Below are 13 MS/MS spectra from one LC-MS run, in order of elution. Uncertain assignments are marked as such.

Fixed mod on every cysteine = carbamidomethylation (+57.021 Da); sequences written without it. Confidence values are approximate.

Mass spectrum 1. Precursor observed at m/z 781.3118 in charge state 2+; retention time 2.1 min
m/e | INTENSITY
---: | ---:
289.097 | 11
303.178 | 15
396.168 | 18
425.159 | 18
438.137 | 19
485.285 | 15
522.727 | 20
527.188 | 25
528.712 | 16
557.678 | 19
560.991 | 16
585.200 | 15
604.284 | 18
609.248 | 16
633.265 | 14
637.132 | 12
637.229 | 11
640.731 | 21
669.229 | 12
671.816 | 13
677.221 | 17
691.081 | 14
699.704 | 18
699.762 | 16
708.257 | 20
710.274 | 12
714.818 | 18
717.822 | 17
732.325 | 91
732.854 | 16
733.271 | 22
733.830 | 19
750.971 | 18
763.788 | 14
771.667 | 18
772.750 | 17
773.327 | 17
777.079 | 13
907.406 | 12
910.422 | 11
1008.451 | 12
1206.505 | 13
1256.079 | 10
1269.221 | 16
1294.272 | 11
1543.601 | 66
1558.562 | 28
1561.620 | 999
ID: no peptide assigned

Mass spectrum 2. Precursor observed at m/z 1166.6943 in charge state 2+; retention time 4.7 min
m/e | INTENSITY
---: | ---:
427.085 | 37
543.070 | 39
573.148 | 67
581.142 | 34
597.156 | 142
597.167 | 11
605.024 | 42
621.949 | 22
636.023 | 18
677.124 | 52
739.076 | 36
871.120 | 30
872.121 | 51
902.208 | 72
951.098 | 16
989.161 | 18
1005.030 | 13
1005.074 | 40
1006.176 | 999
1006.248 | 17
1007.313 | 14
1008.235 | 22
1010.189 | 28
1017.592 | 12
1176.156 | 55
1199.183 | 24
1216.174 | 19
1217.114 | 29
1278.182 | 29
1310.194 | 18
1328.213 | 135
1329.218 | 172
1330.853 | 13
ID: none found

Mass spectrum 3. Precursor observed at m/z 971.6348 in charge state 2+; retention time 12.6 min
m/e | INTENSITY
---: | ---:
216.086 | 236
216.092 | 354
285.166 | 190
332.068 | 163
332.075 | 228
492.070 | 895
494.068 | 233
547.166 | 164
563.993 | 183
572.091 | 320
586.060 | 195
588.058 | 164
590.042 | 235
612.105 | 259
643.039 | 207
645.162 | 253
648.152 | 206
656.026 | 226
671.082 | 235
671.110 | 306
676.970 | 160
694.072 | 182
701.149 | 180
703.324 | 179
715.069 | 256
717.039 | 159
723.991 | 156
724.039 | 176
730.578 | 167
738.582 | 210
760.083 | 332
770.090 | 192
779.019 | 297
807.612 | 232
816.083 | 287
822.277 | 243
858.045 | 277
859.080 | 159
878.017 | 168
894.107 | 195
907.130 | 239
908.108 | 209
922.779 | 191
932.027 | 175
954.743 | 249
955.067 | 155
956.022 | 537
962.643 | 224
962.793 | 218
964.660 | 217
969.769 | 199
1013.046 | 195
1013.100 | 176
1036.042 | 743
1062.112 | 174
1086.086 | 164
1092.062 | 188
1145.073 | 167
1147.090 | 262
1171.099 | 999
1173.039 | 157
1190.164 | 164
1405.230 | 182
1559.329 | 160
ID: no confident match

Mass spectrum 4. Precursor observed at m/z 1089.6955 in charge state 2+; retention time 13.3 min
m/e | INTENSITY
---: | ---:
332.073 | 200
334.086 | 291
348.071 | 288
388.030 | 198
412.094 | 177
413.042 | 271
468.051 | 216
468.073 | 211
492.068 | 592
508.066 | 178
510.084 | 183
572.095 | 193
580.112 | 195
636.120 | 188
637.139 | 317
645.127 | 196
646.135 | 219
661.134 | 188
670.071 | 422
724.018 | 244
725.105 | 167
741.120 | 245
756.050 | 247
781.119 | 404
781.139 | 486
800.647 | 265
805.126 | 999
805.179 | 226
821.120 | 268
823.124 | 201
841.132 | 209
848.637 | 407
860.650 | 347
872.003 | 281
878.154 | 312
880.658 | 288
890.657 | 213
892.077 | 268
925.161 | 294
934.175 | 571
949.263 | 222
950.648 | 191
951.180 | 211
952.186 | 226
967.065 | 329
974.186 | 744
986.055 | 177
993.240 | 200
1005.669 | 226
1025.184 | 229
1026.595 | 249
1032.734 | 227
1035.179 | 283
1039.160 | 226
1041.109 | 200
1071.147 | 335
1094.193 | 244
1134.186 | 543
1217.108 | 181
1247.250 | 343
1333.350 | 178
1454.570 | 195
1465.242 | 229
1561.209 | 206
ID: unknown

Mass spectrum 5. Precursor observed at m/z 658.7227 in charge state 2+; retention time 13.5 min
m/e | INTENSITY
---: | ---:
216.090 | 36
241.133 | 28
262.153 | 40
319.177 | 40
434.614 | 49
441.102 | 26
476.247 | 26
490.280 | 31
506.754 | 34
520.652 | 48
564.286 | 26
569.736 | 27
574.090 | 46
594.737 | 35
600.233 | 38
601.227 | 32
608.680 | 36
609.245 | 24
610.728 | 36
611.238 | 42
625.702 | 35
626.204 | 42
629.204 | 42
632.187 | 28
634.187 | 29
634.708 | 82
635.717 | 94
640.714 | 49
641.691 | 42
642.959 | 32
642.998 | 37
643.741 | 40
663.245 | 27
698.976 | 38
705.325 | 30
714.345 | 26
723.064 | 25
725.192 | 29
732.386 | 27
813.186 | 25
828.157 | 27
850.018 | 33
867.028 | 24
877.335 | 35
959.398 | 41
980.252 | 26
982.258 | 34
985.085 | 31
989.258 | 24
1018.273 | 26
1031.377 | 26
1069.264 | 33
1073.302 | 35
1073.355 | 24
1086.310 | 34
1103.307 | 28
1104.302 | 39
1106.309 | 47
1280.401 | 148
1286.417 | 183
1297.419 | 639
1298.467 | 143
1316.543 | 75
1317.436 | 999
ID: no confident match

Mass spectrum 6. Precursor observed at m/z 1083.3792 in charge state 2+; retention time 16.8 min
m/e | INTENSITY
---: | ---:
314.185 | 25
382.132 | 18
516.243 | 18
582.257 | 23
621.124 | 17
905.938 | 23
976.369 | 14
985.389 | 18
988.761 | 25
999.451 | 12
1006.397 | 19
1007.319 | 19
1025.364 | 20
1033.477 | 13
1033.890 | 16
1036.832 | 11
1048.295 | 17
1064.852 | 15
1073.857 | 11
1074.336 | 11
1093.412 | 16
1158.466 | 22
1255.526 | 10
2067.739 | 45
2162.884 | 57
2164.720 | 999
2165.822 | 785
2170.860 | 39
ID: no confident match

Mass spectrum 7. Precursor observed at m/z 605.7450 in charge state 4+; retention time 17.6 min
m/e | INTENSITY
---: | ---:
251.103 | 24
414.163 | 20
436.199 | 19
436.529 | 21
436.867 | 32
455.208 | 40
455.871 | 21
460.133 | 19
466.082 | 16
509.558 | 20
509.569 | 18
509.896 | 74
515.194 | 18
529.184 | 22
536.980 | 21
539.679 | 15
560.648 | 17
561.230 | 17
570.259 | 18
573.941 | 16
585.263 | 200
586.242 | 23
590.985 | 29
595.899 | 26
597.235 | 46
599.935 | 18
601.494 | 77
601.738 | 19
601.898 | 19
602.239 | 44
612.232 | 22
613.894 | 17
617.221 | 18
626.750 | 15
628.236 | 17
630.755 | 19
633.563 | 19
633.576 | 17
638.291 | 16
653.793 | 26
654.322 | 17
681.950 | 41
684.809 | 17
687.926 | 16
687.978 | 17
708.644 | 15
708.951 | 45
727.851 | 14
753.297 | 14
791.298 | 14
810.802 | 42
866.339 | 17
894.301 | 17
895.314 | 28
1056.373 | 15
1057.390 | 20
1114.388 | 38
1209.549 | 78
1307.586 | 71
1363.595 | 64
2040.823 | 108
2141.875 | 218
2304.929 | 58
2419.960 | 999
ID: DYTY[+79.9663]RDYGHSSSRDDYPSR
Chance of being right: 55%
Other possibilities: DY[+79.9663]TYRDYGHSSSRDDYPSR 40%
The site of the modification is ambiguous.
Matched peaks, assuming the first: y10^2 at 585.263, y11^2 at 653.793, y11^3 at 436.199, y12 at 1363.595, y12^3 at 455.208, y13^3 at 509.558, y15^3 at 599.935, y16 at 2040.823, y17 at 2141.875, y18 at 2304.929, b6 at 894.301, b7^2 at 529.184, b8 at 1114.388, b15^3 at 633.576, b16^3 at 687.926, b9-H2O^2 at 617.221, a2 at 251.103, precursor-NH3^4 at 601.494, precursor at 2419.960, y11^3+i at 436.529, y11^3+2i at 436.867

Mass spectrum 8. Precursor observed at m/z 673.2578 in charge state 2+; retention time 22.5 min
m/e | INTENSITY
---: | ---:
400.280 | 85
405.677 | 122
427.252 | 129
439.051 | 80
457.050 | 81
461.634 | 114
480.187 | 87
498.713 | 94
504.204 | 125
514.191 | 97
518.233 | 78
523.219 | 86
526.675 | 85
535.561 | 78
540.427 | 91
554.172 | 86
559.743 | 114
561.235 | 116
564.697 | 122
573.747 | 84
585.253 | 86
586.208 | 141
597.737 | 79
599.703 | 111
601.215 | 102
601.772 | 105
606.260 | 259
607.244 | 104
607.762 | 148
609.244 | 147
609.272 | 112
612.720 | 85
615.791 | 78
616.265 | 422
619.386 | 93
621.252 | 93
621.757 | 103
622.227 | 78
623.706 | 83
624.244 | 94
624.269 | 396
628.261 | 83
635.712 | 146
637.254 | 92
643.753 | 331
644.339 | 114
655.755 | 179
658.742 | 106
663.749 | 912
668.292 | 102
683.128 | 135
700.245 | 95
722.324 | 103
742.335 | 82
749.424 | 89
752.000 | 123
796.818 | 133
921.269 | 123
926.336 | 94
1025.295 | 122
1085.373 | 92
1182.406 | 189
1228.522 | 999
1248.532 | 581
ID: no confident match

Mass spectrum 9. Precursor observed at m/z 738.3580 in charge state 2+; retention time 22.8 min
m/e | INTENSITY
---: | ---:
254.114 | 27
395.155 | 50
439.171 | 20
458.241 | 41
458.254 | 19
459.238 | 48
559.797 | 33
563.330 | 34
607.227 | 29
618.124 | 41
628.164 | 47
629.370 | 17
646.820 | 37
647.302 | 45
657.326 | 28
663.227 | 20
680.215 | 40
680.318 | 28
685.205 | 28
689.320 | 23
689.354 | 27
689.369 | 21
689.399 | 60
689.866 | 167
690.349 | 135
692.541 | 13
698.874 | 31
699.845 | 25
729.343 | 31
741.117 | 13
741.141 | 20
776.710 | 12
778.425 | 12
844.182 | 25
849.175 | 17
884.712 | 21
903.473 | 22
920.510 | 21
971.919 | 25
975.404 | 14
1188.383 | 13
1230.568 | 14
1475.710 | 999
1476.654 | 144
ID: FSPASTVERHCGK
Chance of being right: 50%
Other possibilities: none of these 50%
Matched peaks: y5 at 657.326, b7 at 690.349, precursor-H2O^2 at 729.343, precursor at 1475.710

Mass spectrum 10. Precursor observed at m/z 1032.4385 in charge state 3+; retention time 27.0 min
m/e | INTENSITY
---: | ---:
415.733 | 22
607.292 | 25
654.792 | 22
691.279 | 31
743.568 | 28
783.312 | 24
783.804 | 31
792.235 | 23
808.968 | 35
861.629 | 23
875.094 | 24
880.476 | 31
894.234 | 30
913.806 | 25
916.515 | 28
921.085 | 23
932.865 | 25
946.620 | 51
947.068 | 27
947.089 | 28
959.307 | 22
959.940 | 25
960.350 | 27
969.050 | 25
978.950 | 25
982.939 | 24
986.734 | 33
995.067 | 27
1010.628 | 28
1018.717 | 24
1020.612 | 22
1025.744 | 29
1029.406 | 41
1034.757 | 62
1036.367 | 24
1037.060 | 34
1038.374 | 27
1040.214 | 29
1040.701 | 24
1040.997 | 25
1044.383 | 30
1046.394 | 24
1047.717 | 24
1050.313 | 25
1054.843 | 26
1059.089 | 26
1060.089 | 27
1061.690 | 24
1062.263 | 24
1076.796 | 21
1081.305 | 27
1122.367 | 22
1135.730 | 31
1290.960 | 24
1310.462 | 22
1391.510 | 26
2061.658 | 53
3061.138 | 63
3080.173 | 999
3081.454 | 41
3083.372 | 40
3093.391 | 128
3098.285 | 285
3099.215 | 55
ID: unknown

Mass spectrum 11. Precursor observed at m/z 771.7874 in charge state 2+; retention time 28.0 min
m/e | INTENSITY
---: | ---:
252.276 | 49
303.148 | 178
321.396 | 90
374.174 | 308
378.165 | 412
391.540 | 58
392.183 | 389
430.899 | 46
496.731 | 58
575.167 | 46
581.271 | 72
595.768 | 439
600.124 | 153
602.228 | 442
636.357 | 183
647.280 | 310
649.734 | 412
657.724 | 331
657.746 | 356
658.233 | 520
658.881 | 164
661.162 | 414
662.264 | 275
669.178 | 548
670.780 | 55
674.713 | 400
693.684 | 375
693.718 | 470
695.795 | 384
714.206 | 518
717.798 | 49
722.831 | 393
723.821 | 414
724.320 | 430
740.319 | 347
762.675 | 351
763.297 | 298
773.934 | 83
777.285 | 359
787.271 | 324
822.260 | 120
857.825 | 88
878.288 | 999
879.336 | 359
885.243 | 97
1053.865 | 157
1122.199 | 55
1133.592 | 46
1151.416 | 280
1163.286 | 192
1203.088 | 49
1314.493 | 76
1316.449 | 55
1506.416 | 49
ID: EVYSWGCGEY[+79.9663]GR
Chance of being right: 45%
Other possibilities: none of these 55%
Matched peaks: y7 at 878.288, y9 at 1151.416, y10^2 at 657.724, b3 at 392.183, b3-H2O at 374.174, b5-H2O at 647.280

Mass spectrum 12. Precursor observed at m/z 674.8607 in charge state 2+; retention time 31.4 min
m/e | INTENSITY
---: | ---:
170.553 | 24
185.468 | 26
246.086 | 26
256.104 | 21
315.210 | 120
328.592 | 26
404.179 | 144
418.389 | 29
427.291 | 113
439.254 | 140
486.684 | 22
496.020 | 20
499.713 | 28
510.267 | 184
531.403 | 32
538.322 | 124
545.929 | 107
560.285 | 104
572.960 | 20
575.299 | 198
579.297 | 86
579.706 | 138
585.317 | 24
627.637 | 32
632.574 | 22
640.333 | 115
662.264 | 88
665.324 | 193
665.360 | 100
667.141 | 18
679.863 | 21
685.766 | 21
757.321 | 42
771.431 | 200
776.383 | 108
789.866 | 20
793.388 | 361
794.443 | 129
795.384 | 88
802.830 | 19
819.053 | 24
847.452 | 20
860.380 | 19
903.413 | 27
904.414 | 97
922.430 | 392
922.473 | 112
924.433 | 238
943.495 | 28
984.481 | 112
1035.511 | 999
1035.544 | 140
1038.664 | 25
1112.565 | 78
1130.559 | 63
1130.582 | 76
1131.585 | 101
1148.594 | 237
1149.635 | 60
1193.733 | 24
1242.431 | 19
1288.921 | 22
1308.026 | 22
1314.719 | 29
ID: unknown

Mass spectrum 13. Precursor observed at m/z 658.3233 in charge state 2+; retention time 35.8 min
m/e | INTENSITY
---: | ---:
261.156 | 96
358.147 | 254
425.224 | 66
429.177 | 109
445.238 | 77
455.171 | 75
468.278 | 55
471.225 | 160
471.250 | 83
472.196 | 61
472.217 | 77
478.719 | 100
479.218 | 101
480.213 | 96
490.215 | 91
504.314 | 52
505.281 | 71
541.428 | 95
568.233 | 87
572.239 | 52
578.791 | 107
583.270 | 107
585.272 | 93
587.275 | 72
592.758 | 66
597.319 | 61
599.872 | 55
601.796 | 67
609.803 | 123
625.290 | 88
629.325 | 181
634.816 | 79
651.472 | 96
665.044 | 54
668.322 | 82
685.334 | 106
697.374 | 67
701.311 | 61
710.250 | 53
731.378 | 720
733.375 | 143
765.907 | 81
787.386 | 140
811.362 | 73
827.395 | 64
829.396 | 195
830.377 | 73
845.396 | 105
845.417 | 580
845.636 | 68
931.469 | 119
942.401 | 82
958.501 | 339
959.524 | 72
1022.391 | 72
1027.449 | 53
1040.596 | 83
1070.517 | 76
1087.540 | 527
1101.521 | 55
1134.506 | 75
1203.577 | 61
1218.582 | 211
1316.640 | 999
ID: none found

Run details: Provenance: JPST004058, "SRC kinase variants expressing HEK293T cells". Material from Homo sapiens was analysed. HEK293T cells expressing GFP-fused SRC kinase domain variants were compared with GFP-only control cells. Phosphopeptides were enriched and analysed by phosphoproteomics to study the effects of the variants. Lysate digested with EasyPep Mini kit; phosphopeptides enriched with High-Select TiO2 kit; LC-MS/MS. The protease here was trypsin.